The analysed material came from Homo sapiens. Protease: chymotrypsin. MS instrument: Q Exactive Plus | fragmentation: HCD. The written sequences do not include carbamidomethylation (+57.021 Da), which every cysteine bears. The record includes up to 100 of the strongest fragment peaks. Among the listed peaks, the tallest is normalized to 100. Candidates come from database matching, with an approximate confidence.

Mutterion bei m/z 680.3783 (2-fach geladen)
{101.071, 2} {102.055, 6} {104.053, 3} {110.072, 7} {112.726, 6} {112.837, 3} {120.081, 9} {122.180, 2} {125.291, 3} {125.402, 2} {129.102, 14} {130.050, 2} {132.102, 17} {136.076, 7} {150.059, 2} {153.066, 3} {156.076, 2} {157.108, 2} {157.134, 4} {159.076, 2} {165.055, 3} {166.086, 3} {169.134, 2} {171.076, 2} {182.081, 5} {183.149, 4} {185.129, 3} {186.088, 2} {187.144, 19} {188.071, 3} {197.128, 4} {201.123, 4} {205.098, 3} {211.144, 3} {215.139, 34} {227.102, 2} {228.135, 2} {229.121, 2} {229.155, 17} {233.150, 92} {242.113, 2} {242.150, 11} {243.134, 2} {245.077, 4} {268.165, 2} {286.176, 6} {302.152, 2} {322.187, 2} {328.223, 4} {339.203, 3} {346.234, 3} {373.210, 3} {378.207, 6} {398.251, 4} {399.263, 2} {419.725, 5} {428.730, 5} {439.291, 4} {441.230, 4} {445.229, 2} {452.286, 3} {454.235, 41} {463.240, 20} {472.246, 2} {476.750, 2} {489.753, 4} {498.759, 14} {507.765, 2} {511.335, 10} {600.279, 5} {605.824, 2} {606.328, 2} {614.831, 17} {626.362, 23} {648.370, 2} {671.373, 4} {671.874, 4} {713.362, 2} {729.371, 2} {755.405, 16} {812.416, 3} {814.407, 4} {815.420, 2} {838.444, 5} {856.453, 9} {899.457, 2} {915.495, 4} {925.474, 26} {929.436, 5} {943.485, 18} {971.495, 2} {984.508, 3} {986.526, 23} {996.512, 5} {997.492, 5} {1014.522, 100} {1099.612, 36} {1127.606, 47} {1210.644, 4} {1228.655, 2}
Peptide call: RQLLDETSAITL
Certainty: 99%
Elemental formula: C58H102N16O21 | Error: +1.1 ppm | Explained intensity: 71% | Bond coverage: 9 of 11 | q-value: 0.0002 | From protein: Transcription elongation regulator 1 (TCERG1, O14776) | Position in protein: 962-973 | Species: Homo sapiens | Precursor neutral mass: 1358.742 Da | Order taken from the database: R1-L3
Peak identities:
- y1, 132.102
- y2, 233.150
- y3, 346.234
- b3, 398.251
- b4, 511.335
- b5, 626.362
- b6, 755.405
- b6(2+), 378.207
- b7, 856.453
- b7(2+), 428.730
- b8, 943.485
- b8(2+), 472.246
- b9, 1014.522
- b9(2+), 507.765
- b10, 1127.606
- b11, 1228.655
- b11(2+), 614.831
- y2-H2O, 215.139
- y3-H2O, 328.223
- y4-H2O, 399.263
- b7-H2O, 838.444
- b7-H2O(2+), 419.725
- b8-H2O, 925.474
- b8-H2O(2+), 463.240
- b9-H2O, 996.512
- b9-NH3, 997.492
- b9-H2O(2+), 498.759
- b11-H2O, 1210.644
- b11-H2O(2+), 605.824
- a8, 915.495
- a9, 986.526
- a10, 1099.612
- precursor-H2O(2+), 671.373
- internal AI-CO, 157.134
- internal SA, 159.076
- internal AI, 185.129
- internal QL, 242.150
- internal DE, 245.077
- internal AIT-H2O, 268.165
- internal AIT, 286.176
- internal TSAI, 373.210
- Q immonium, 101.071
- E immonium, 102.055
- b11-H2O(2+) iso1, 606.328
- precursor-H2O(2+) iso1, 671.874